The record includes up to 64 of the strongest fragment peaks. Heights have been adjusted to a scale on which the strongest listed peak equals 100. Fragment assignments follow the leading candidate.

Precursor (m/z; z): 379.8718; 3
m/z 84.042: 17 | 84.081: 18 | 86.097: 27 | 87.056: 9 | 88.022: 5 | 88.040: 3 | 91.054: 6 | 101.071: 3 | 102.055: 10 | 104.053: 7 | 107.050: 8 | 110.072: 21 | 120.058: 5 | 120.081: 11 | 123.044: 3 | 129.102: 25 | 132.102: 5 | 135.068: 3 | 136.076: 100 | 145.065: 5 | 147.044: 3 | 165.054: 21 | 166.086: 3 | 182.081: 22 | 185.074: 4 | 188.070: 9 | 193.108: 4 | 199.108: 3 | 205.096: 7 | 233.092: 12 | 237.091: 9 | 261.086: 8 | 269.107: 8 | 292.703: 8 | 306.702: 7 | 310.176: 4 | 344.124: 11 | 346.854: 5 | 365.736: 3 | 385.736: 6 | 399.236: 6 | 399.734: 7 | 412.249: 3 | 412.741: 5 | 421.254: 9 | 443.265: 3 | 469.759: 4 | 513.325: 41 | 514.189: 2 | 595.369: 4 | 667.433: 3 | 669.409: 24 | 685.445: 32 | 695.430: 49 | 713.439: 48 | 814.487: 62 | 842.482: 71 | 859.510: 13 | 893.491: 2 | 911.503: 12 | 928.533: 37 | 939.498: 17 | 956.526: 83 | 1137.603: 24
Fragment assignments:
ion	m/z
imm(L/I)	86.097
imm(N)	87.056
imm(E)	102.055
imm(Y)	136.076
y1	182.081
b5++	306.702
b7-H2O++	412.741
b8-H2O++	469.759
b4	513.325
b5-NH3	595.369
a6	685.445
b6-H2O	695.430
b6	713.439
a7	814.487
b7	842.482
a8	928.533
b8-NH3	939.498
b8	956.526
parent	1137.603
Top candidate: RLSRVTENY (confidence 99%)
Mass error: -0.2 ppm
Share of listed intensity explained: 64%
Cleavages seen: 5 of 8
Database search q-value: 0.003
From protein: Protein unc-119 homolog B (UNC119B, A6NIH7)
Species: Homo sapiens
Precursor neutral mass: 1136.594 Da
Order not shown by the fragments: R1-R4

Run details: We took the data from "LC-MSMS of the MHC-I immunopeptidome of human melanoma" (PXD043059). Species sampled: Homo sapiens. The sample: extract: MHC class I immunoprecipitated peptides. These peptides were analyzed without prior protease digestion. These spectra were measured on orbitrap.